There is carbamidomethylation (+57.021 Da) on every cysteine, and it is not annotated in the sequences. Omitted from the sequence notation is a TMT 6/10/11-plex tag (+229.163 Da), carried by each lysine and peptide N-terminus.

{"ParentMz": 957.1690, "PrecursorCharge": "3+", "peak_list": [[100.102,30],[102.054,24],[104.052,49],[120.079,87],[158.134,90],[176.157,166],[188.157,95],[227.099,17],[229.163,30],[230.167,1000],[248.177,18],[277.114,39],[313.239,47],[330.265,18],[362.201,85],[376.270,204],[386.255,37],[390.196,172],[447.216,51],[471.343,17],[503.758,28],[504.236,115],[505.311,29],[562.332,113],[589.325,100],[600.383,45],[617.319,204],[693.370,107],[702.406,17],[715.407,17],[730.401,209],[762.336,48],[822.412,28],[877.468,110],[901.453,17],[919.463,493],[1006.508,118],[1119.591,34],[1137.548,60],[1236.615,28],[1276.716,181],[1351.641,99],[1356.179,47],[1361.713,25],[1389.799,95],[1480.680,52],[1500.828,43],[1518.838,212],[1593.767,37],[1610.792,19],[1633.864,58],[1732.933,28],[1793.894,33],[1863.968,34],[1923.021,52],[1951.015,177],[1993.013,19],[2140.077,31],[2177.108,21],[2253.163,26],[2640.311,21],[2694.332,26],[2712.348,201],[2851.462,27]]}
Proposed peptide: CGGILFEMVDEIKPEMGEK
Posterior probability: 0.99
Theoretical neutral mass: 2868.5044 Da
Explained intensity: 82%
Bond coverage: 18 of 18
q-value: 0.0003
Protein's organism: Nematostella vectensis
Neutral mass: 2868.485 Da
Residues the ladder does not order: none
Interpreted peaks:
- imm E, 102.054
- imm M, 104.052
- imm F, 120.079
- int PE, 227.099
- tag ion, 230.167
- int FE, 277.114
- a1, 362.201
- y1, 376.270
- b1, 390.196
- b2, 447.216
- int IK, 471.343
- b3, 504.236
- y2, 505.311
- y3, 562.332
- a4, 589.325
- int EIK, 600.383
- b4, 617.319
- y4, 693.370
- a5, 702.406
- int DEIK, 715.407
- b5, 730.401
- y5, 822.412
- b6, 877.468
- y6-H2O, 901.453
- y6, 919.463
- b7, 1006.508
- b8, 1137.548
- b9, 1236.615
- y7, 1276.716
- b10, 1351.641
- y8, 1389.799
- b11, 1480.680
- y9-H2O, 1500.828
- y9, 1518.838
- b12, 1593.767
- y10, 1633.864
- y11, 1732.933
- y12, 1863.968
- a13, 1923.021
- b13, 1951.015
- y13, 1993.013
- y14, 2140.077
- b15, 2177.108
- y15, 2253.163

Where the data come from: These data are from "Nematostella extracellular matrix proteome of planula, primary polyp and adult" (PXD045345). The sample under study is from Nematostella vectensis. Recorded for this sample: material: decellularized mesoglea (extracellular matrix). The enzyme used for digestion was trypsin. Run on Q Exactive.